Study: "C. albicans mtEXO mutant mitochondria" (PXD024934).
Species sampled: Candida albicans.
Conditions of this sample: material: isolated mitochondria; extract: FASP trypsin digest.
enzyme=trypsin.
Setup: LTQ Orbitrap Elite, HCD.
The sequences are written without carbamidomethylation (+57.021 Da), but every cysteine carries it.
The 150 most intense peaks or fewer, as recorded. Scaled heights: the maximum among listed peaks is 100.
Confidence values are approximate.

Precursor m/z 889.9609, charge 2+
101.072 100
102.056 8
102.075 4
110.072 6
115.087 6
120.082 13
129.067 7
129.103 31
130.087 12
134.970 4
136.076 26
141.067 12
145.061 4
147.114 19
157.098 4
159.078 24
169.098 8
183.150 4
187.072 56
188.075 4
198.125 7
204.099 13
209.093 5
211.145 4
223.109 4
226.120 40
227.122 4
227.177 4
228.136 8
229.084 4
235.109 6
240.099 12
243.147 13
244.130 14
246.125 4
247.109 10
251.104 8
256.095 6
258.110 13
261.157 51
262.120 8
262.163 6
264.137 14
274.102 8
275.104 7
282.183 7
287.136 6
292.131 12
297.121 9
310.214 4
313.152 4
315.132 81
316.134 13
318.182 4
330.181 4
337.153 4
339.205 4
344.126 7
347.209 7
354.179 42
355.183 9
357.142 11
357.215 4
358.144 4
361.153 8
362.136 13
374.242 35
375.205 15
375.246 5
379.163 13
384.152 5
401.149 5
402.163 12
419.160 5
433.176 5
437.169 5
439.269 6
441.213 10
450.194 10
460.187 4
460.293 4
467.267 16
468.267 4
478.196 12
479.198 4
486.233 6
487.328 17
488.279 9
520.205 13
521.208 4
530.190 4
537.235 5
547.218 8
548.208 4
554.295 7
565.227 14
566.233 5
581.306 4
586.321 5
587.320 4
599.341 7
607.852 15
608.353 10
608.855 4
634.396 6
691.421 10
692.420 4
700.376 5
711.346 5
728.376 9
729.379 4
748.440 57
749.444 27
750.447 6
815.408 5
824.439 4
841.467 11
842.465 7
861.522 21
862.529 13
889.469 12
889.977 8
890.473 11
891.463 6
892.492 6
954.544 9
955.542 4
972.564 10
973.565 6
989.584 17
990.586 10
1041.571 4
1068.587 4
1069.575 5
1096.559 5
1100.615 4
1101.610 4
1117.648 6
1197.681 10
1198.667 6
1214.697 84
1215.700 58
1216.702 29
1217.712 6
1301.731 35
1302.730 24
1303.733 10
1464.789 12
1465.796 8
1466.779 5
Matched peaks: 101.072 -> Q immonium, 1214.697 -> y11, 315.132 -> b3, 1215.700 -> y11 isotope, 748.440 -> y7, 187.072 -> b2, 261.157 -> y2, 354.179 -> PQQ internal, 226.120 -> PQ internal, 374.242 -> y3, 1301.731 -> y12, 129.103 -> y1-H2O, 1216.702 -> y11 2nd isotope, 749.444 -> y7 isotope, 136.076 -> Y immonium, 1302.730 -> y12 isotope, 159.078 -> a2, 861.522 -> y8, 147.114 -> y1, 989.584 -> y9, 487.328 -> y4, 467.267 -> PQQI internal, 607.852 -> y11^2+, 375.205 -> IGGF internal, 244.130 -> y2-NH3, 264.137 -> QY-CO internal, 565.227 -> b5, 120.082 -> F immonium, 379.163 -> QYS internal, 243.147 -> y2-H2O, 258.110 -> EQ internal, 862.529 -> y8 isotope, 316.134 -> b3 isotope, 478.196 -> b4, 130.087 -> y1-NH3, 292.131 -> QY internal, 240.099 -> EQ-H2O internal, 1464.789 -> y13, 608.353 -> y11^2+ isotope, 1303.733 -> y12 2nd isotope, 691.421 -> y6, 441.213 -> SPQQ internal, 990.586 -> y9 isotope, 972.564 -> y9-NH3, 1197.681 -> y11-NH3, 297.121 -> b3-H2O, 355.183 -> PQQ internal isotope, 251.104 -> YS internal, 361.153 -> QYS-H2O internal, 228.136 -> LN internal, 1465.796 -> y13 isotope, 102.056 -> E immonium, 547.218 -> b5-H2O, 262.120 -> GGF internal, 198.125 -> PQ-CO internal, 599.341 -> y11-NH3^2+, 634.396 -> y5, 1117.648 -> y10, 1217.712 -> y11 3rd isotope, 262.163 -> y2 isotope, 973.565 -> y9-NH3 isotope, 750.447 -> y7 2nd isotope, 287.136 -> a3, 375.246 -> y3 isotope, 537.235 -> a5, 566.233 -> b5 isotope, 102.075 -> Q immonium isotope, 581.306 -> PQQIGG internal, 608.855 -> y11^2+ 2nd isotope, 1101.610 -> y10-NH3 isotope, 468.267 -> PQQI internal isotope, 188.075 -> b2 isotope, 227.122 -> PQ internal isotope, 1100.615 -> y10-NH3, 318.182 -> GFI internal, 692.420 -> y6 isotope, 460.187 -> b4-H2O, 357.215 -> y3-NH3, 227.177 -> IL internal, 479.198 -> b4 isotope, 313.152 -> SPQ internal, 223.109 -> YS-CO internal
Putative IDs:
#1 GEQYSPQQIGGFILNK (confidence 99%)
Mods: none
Elemental formula: C80H123N21O25
Calculated mass: 1777.8999 Da
Mass error: +4.1 ppm
Species: Candida albicans
Residues the ladder does not order: G1-E2